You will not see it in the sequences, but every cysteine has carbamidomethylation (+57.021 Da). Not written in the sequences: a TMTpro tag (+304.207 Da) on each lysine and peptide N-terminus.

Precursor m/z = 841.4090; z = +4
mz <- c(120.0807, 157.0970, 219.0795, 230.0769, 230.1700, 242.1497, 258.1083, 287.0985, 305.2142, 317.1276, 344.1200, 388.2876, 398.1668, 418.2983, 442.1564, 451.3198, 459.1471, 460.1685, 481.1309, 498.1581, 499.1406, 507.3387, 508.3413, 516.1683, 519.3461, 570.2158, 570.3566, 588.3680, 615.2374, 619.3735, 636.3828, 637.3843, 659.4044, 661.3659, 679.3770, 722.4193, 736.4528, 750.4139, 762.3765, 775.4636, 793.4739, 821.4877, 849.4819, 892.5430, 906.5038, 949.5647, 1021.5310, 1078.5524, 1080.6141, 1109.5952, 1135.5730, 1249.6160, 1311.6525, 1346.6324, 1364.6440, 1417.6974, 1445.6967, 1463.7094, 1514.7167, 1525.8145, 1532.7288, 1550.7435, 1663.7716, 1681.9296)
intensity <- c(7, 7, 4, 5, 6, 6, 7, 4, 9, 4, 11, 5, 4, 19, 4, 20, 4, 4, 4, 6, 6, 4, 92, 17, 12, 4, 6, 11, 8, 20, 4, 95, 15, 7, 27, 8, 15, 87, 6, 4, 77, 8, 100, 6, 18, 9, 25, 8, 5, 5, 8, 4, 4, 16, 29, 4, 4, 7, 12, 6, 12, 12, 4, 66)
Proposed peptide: LTCAVGDGGNDVSMIQESDCGVGVEGK, near certain, 99%
Explained intensity: 79% | Bond coverage: 22 of 26 | Order not fixed by the main ion series: M14-E17, S18-D19
Identified fragments: 849.4819 -> b5, 637.3843 -> y3, 508.3413 -> y2, 750.4139 -> b4, 793.4739 -> y5, 1364.6440 -> b11, 679.3770 -> b3, 1021.5310 -> b7, 619.3735 -> y3-H2O, 451.3198 -> y1, 418.2983 -> b1, 906.5038 -> b6, 1346.6324 -> b11-H2O, 736.4528 -> y4, 1532.7288 -> b13-H2O, 1550.7435 -> b13, 519.3461 -> b2, 344.1200 -> internal DGGN, 949.5647 -> y7, 305.2142 -> cleaved tag, 821.4877 -> a5, 1078.5524 -> b8, 1135.5730 -> b9, 722.4193 -> a4, 1463.7094 -> b12, 661.3659 -> b3-H2O, 157.0970 -> internal VG, 258.1083 -> internal QE, 242.1497 -> internal IQ, 892.5430 -> y6, 230.0769 -> internal ND, 1109.5952 -> y8, 775.4636 -> y5-H2O, 1445.6967 -> b12-H2O, 317.1276 -> internal CGV, 287.0985 -> internal GND, 1249.6160 -> b10, 460.1685 -> internal QESD, 1311.6525 -> y10, 219.0795 -> internal SM, 1663.7716 -> b14-H2O

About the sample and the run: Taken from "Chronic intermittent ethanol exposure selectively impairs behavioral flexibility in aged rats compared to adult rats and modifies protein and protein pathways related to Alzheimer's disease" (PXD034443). The material is from Rattus norvegicus. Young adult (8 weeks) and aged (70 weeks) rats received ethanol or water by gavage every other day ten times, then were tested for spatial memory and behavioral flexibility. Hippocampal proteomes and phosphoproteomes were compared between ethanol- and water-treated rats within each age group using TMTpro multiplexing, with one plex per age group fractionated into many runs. Experimental condition: material: hippocampus; time: young adult (8 weeks old at start); tmt mix: ethanol gavage and water gavage rats; fraction: 17. Digestion was done with trypsin. MS/MS acquired on Q Exactive HF.